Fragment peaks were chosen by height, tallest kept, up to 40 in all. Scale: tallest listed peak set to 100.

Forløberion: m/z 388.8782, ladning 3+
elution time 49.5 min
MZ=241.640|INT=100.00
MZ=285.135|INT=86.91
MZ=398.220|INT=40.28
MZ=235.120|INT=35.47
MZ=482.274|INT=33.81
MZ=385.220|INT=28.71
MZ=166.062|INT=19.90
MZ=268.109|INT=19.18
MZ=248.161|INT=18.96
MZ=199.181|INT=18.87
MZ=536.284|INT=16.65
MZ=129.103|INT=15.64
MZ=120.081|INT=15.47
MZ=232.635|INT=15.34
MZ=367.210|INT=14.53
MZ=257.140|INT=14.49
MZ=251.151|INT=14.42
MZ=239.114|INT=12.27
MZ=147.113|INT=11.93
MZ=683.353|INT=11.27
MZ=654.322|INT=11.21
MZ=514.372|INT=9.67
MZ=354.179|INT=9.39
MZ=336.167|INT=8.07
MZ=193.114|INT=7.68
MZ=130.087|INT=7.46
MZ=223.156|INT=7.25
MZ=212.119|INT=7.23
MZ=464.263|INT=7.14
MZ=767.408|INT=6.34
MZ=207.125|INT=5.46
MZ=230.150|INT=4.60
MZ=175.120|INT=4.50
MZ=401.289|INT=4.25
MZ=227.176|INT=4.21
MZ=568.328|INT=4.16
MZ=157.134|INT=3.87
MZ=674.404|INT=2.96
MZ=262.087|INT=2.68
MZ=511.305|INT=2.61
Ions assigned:
* 120.081 = F immonium
* 129.103 = y1-H2O
* 130.087 = y1-NH3
* 147.113 = y1
* 193.114 = y3++
* 199.181 = internal-LL-CO
* 207.125 = internal-PH-CO
* 223.156 = internal-HL-CO
* 227.176 = internal-LL
* 230.150 = y2-H2O
* 232.635 = y4-H2O++
* 235.120 = internal-PH
* 239.114 = internal-HT
* 241.640 = y4++
* 248.161 = y2
* 251.151 = internal-HL
* 257.140 = a2
* 285.135 = b2
* 336.167 = internal-PHT
* 367.210 = y3-H2O
* 385.220 = y3
* 398.220 = b3
* 464.263 = y4-H2O
* 482.274 = y4
* 511.305 = b4
* 568.328 = b5
* 654.322 = y6
* 683.353 = b6
* 767.408 = y7
Call: FHLLGDPHTK
Certainty: secure, 99%
Elemental formula: C54H81N15O14 | Calculated monoisotopic mass: 1163.6087 Da | Intensity explained: 85% | Bonds covered: 8 of 9 | Protein: Sialic acid-binding Ig-like lectin 9 (SIGLEC9, Q9Y336) | Location: 91-100 | Organism: Homo sapiens

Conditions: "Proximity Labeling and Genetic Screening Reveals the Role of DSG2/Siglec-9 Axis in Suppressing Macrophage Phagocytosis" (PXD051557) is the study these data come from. This sample is of Homo sapiens origin. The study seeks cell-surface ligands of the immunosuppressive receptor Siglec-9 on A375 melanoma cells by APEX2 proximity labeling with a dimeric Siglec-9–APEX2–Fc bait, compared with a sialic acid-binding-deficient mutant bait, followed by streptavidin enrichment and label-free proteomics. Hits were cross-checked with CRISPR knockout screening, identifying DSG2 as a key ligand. Conditions of this sample: strain: A375 melanoma cell line; material: cells; extract: streptavidin enrichment of biotinylated proteins. Proteins were proteolysed with trypsin. Measured on Q Exactive (HCD).